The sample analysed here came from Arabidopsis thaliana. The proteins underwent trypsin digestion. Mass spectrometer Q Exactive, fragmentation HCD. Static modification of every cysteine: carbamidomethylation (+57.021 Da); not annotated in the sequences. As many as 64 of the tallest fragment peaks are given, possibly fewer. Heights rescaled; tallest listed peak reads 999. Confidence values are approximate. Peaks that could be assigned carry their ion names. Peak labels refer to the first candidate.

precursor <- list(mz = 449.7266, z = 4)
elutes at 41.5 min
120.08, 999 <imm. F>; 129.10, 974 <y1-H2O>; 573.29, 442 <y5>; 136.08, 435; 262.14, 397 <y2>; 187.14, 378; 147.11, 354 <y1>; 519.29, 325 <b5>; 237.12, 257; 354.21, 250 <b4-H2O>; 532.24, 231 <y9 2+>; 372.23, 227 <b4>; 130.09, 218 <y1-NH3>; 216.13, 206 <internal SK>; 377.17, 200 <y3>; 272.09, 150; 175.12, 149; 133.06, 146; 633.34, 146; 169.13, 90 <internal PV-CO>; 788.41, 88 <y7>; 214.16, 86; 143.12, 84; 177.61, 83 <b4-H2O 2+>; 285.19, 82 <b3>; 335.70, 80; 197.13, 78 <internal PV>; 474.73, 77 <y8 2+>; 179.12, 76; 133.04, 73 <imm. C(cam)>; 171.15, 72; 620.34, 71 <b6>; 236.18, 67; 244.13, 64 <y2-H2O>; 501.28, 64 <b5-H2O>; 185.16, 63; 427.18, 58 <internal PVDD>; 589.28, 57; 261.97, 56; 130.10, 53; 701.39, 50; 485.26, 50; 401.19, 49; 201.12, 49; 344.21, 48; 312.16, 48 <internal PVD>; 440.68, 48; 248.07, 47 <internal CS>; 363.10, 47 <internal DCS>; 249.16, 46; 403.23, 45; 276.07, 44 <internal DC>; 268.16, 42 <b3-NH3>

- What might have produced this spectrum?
  KGVSFTIDCSKPVDDK - 0.99

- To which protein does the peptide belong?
  Large ribosomal subunit protein eL22z (RPL22B, Q9M9W1), residues 14 to 29 (other genes whose proteins hold it: 2).

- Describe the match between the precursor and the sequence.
  Referenced to the computed m/z of 449.7278, the error is -2.7 ppm.

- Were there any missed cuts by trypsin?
  missed=1; after K1.